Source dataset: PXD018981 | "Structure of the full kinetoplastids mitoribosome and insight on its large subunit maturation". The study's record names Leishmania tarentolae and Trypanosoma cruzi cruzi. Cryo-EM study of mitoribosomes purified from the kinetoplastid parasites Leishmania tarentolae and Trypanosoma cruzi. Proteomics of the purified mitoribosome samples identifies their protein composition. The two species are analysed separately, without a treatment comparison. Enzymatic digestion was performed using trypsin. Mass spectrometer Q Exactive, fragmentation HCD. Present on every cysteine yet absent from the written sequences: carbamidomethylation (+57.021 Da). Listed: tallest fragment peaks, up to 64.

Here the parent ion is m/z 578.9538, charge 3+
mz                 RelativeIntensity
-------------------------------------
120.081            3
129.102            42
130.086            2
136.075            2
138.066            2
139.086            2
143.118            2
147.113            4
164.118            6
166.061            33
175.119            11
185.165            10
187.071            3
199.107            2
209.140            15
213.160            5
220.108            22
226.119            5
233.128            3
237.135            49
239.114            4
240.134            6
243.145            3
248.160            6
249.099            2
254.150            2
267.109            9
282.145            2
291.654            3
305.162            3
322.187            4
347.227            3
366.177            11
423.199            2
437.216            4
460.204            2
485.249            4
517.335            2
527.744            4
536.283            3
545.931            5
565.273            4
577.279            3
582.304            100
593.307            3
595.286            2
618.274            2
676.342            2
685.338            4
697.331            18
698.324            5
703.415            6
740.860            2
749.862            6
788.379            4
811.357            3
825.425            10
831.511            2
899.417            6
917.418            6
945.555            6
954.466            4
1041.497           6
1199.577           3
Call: VHEGLGTSEKDPYFR
Est. probability: 99%
Not ruled out: nothing close
Molecular formula: C77H115N21O25
Monoisotopic mass: 1733.8373 Da
Error: +1.3 ppm
Share of listed intensity explained: 60%
Bonds covered: 14 of 14
From protein: Uncharacterized protein (LtaPh_2706400, A0A640KK59)
Residues: 81-95
Protein's organism: Leishmania tarentolae
Neutral mass: 1733.840 Da
Labelled peaks: 175.119 [y1+] | 322.187 [y2+] | 485.249 [y3+] | 582.304 [y4+] | 291.654 [y4++] | 697.331 [y5+] | 825.425 [y6+] | 954.466 [y7+] | 1041.497 [y8+] | 1199.577 [y10+] | 685.338 [y12++] | 749.862 [y13++] | 545.931 [y14+++] | 237.135 [b2+] | 366.177 [b3+] | 423.199 [b4+] | 536.283 [b5+] | 593.307 [b6+] | 577.279 [b11++] | 305.162 [y2-NH3+] | 565.273 [y4-NH3+] | 740.860 [y13-H2O++] | 676.342 [b7-H2O+] | 698.324 [b13-H2O++] | 209.140 [a2+] | 187.071 [int(EG)] | 239.114 [int(HE-CO)] | 249.099 [int(HE-H2O)] | 267.109 [int(HE)] | 437.216 [int(HEGL)] | 460.204 [int(SEKD)] | 120.081 [imm F] | 136.075 [imm Y]